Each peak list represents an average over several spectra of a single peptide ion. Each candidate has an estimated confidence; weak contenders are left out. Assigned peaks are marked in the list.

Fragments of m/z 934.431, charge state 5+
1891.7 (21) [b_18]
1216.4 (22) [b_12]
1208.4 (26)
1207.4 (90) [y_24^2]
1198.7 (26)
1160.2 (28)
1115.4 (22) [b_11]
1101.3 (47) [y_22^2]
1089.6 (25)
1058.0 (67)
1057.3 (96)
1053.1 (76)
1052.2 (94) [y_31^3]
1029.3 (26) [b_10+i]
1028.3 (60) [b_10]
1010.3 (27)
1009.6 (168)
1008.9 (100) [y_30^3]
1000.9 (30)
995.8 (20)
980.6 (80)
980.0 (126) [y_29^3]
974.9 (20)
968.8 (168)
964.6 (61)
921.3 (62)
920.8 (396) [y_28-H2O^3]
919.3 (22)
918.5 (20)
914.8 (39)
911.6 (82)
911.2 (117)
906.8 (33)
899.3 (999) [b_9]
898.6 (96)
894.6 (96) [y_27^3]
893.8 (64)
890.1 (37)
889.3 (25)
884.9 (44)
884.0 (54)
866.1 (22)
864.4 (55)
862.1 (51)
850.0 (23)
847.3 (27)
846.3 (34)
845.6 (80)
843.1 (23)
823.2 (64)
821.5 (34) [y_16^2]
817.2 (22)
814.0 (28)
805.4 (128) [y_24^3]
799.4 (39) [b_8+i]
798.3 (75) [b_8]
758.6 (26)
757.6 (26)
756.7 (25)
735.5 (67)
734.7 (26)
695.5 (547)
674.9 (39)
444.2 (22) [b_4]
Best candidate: QGEEPEGATESTGNQESC[+57.0215]PPGIPDTGSASRPDTSGTAQKPAESKPK
Confidence: strong, 90%
Molecular formula: C189H303N57O79S
Theoretical neutral mass: 4667.1165 Da
Intensity explained: 46%
Cleavages seen: 14 of 45
From protein: Protein phosphatase 1 regulatory subunit 1A (Ppp1r1a, P19103)
Position in protein: 97-142
Organism: Rattus norvegicus

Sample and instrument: Sampled organism(s): Rattus norvegicus. The spectra were recorded with CID fragmentation. Fragment masses are of low resolution, good to about 0.5 m/z.